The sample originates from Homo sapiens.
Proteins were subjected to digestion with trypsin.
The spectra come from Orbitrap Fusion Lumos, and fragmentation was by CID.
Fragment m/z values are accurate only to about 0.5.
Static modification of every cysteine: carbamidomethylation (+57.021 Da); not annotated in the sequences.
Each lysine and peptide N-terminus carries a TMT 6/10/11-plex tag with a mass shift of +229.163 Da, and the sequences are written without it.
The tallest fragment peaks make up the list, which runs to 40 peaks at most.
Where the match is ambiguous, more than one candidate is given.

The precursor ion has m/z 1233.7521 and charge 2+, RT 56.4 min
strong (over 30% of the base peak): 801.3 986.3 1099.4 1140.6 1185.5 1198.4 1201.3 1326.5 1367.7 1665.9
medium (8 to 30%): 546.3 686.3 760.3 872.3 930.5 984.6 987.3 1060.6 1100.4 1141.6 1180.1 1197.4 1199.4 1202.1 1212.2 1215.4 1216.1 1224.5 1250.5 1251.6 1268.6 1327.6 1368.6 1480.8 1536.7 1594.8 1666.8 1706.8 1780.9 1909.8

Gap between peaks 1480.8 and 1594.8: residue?
The step is 114.0; asparagine (N) has residue mass 114.0 and matches it.

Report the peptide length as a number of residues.
19 amino acid residues.

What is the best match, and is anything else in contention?
LTLEDANIVQPLGLTILGK (prob. 99%)

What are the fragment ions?
546.3 [y3], 686.3 [b4], 760.3 [y5], 801.3 [b5], 872.3 [b6], 930.5 [y7], 986.3 [b7], 987.3 [b7 iso1], 1099.4 [b8], 1100.4 [b8 iso1], 1140.6 [y9], 1141.6 [y9 iso1], 1198.4 [b9], 1199.4 [b9 iso1], 1224.5 [p-H2O^2], 1250.5 [y10-H2O], 1251.6 [y10-NH3], 1268.6 [y10], 1326.5 [b10], 1327.6 [b10 iso1], 1367.7 [y11], 1368.6 [y11 iso1], 1480.8 [y12], 1536.7 [b12], 1594.8 [y13], 1665.9 [y14], 1666.8 [y14 iso1], 1706.8 [b14], 1780.9 [y15]

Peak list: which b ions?
b4, b5, b6, b7, b8, b9, b10, b12 and b14.

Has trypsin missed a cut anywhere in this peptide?
No, none.

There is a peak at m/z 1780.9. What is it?
Ion: y15. m/z: 1780.9. Corresponds to the last 15 residues (DANIVQPLGLTILGK), charge 1+.